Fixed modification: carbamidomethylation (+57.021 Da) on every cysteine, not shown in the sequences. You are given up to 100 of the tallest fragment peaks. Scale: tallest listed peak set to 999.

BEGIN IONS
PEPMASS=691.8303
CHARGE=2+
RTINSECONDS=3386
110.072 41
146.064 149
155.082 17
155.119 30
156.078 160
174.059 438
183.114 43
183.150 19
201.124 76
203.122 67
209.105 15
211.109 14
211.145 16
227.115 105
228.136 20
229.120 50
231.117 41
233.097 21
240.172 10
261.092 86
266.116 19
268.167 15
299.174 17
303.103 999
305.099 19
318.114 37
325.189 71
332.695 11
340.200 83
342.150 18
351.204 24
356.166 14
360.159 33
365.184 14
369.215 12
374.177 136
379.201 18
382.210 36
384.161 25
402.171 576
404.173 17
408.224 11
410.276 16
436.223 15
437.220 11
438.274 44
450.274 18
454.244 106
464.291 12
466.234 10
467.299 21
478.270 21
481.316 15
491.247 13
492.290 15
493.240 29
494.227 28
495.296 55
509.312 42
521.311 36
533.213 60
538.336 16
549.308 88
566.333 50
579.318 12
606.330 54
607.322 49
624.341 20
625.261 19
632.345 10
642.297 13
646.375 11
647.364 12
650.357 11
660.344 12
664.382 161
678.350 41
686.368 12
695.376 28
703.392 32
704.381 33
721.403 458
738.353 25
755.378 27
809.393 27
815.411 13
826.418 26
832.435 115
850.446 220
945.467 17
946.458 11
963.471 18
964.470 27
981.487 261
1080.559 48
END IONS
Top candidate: [+42.0106]-MEVMEGPLNLAH
How sure: 99%
Not ruled out: none found
Chemical formula: C59H95N15O19S2; Calculated monoisotopic mass: 1381.6370 Da; Error: +6.5 ppm; Matched intensity: 81%; Source protein: Nuclear receptor-binding factor 2 (NRBF2, Q96F24); Protein positions: 1-12; Stretches of unproven order: P7-L8
Marked peaks: 110.072 H immonium, 146.064 a1+, 155.082 internal GP, 156.078 y1+, 174.059 b1+, 183.150 internal PL-CO, 201.124 internal EV-CO, 203.122 internal VM-CO, 209.105 y2-H2O+, 211.109 internal EV-H2O, 211.145 internal PL, 227.115 y2+, 228.136 internal LN, 229.120 internal EV, 231.117 internal VM, 233.097 internal ME-CO, 261.092 internal ME, 268.167 internal GPL, 299.174 internal NLA, 303.103 b2+, 318.114 internal MEG, 325.189 internal PLN, 332.695 y6++, 340.200 y3+, 342.150 internal EVM-H2O, 360.159 internal EVM, 374.177 a3+, 382.210 internal GPLN, 384.161 b3-H2O+, 402.171 b3+, 437.220 y4-NH3+, 438.274 internal PLNL, 454.244 y4+, 491.247 y9++, 509.312 internal PLNLA, 533.213 b4+, 664.382 y6+, 704.381 y7-NH3+, 721.403 y7+, 832.435 y8-H2O+, 850.446 y8+, 963.471 y9-H2O+, 964.470 y9-NH3+, 981.487 y9+, 1080.559 y10+

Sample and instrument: The sample material stems from Homo sapiens. Tandem mass spectra were obtained by HCD.